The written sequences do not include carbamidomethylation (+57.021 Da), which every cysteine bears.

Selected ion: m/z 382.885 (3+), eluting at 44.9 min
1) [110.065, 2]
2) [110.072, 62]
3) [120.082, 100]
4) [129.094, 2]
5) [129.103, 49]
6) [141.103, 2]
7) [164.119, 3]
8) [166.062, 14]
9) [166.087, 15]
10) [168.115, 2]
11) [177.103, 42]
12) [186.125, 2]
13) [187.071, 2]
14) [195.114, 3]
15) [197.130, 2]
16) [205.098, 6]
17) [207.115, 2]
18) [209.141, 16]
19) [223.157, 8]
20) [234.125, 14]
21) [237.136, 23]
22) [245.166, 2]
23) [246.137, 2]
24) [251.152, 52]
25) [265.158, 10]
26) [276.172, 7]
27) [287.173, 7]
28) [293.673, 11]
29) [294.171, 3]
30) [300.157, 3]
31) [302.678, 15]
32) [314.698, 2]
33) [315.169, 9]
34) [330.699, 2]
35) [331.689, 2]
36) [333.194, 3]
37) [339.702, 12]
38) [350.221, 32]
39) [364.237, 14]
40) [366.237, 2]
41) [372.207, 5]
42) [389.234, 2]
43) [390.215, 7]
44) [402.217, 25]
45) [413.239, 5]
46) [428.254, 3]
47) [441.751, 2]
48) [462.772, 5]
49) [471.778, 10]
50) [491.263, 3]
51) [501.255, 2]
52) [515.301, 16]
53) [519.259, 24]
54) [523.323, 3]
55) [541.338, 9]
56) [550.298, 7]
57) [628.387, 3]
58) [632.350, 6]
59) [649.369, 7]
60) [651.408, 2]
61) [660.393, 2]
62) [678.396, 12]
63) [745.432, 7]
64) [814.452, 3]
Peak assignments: 110.072 is immonium H, 120.082 is immonium F, 166.087 is y1, 177.103 is a2, 186.125 is KG internal, 187.071 is GE internal, 205.098 is b2, 209.141 is HV-CO internal, 223.157 is IH-CO internal, 237.136 is HV internal, 251.152 is IH internal, 265.158 is y2, 276.172 is FK internal, 300.157 is GEL internal, 314.698 is y5++, 315.169 is KGE internal, 333.194 is b3, 350.221 is IHV internal, 364.237 is LIH internal, 372.207 is b4-H2O, 390.215 is b4, 402.217 is y3, 428.254 is KGEL internal, 441.751 is b8++, 462.772 is y8-H2O++, 471.778 is y8++, 491.263 is a5, 501.255 is b5-H2O, 515.301 is y4, 519.259 is b5, 628.387 is y5, 632.350 is b6, 745.432 is b7, 814.452 is y7
Call: GFKGELIHVF [99%]
Explained intensity: 73% | Source protein: Cytosolic 5'-nucleotidase 3A (NT5C3A, Q9H0P0) | Location: 241-250 | Precursor neutral mass: 1145.633 Da | Order not shown by the fragments: G1-F2

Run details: Species sampled: Homo sapiens. Fragmentation = HCD.